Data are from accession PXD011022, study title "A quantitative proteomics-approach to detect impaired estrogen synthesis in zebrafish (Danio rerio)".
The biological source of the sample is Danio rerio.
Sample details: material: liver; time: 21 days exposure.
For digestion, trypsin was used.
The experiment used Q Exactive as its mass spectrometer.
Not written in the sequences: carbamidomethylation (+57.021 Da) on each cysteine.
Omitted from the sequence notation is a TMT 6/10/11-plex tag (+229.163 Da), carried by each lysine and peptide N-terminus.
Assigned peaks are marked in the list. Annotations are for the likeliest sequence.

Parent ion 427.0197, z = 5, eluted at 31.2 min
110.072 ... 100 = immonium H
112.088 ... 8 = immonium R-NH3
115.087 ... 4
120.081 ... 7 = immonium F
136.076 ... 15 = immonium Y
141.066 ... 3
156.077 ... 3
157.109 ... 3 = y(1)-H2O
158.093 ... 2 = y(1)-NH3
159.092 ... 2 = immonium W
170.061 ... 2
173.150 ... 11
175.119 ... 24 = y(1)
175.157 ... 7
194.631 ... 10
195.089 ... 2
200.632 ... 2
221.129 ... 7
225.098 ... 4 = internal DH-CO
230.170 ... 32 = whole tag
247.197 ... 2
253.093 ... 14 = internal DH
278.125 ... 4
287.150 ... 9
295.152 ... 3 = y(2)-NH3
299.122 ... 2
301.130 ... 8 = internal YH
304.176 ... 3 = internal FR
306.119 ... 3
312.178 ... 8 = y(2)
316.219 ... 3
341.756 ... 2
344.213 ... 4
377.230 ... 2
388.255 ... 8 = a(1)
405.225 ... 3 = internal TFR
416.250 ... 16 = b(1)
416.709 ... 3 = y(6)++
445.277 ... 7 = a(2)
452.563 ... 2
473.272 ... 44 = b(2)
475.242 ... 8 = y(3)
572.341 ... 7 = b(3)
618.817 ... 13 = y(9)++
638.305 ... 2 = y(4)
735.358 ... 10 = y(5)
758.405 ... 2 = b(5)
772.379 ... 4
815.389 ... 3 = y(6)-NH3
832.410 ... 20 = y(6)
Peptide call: WGVADHTFRPPYYHR
Assignment confidence: confident, 99%
Theoretical neutral mass: 2130.0751 Da
Mass error: -6.1 ppm
Explained intensity: 81%
Bond coverage: 11 of 14